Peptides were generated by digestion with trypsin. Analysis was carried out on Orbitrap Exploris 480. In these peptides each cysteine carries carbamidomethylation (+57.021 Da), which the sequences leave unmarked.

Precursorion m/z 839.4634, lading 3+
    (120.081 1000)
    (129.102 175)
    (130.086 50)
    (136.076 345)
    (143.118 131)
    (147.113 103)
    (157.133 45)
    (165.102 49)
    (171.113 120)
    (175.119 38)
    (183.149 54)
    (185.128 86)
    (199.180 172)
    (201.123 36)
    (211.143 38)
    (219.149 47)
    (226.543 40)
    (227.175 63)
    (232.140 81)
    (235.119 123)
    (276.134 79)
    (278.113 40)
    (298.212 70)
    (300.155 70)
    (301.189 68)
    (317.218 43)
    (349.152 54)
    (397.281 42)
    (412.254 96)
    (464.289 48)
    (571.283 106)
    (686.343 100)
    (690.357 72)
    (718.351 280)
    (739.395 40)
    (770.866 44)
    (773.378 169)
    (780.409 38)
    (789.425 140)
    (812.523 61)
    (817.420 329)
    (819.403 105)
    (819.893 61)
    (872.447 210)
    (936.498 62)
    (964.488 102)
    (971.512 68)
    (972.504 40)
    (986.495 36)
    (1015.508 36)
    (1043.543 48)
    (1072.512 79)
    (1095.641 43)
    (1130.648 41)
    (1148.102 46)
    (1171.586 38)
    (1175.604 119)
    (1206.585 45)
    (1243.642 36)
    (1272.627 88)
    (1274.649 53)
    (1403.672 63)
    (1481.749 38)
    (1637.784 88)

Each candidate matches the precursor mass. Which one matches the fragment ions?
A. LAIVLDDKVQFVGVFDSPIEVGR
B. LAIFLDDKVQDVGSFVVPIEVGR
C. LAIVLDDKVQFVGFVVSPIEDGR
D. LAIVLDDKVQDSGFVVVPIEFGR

C fits best. b and y ions with a match: 9 for A, 4 for B, 11 for C and 6 for D.

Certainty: 99%
Assigned peaks: 120.08 = immonium F, 157.13 = a2, 175.12 = y1, 185.13 = b2, 232.14 = y2, 298.21 = b3, 397.28 = b4, 571.28 = y5-H2O, 686.34 = y6, 773.38 = y7, 872.45 = y8, 971.51 = y9, 1095.64 = b10, 1175.60 = y11